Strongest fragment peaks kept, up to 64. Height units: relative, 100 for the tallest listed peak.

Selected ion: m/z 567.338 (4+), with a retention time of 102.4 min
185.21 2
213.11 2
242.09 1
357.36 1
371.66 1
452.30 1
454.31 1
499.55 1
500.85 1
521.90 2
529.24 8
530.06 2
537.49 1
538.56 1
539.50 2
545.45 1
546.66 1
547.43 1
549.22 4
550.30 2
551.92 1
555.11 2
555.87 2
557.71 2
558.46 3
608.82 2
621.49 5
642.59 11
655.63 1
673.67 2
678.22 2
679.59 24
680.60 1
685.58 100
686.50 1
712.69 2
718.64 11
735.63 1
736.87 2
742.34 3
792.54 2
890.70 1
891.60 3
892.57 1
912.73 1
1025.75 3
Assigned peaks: y7 at 742.34 | y10^2+ +GEE at 529.24 | y12^2+ +IA at 621.49 | y13^2+ +L at 678.22 | y17^3+ at 608.82 | y18^3+ +T at 642.59 | y20^3+ +VE at 718.64 | b2 +LV at 213.11 | b9 at 1025.75 | b17^2+ at 891.60 | y11-H2O^2+ at 555.87 | y19-H2O^3+ at 679.59 | a2 at 185.21 | y6 or y19^3+ at 685.58
Peptide matches:
#1 LVETLKLDLIAGEEGLSKPIK (99%)
Elemental formula: C103H180N24O32 | Backbone bonds with an ion: 9 of 20 | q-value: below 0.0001 | From protein: HPr kinase/phosphorylase (hprK, A6QF68) | Location: 7-27 | Organism: Staphylococcus aureus | Precursor neutral mass: 2265.323 Da

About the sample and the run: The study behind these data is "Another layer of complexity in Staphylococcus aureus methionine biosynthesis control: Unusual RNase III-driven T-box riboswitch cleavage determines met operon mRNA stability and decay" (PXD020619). The material is from Staphylococcus aureus subsp. aureus str. Newman. The sample: strain: Newman; material: cells; medium: chemically defined medium without methionine; treatment: methionine addition after methionine deprivation; dose: 10 mM methionine; time: 60 min after methionine addition; method: Orbitrap Elite, label-free. The proteins had been digested by trypsin. These are CID spectra. The fragment scans are low resolution (about ±0.5 m/z).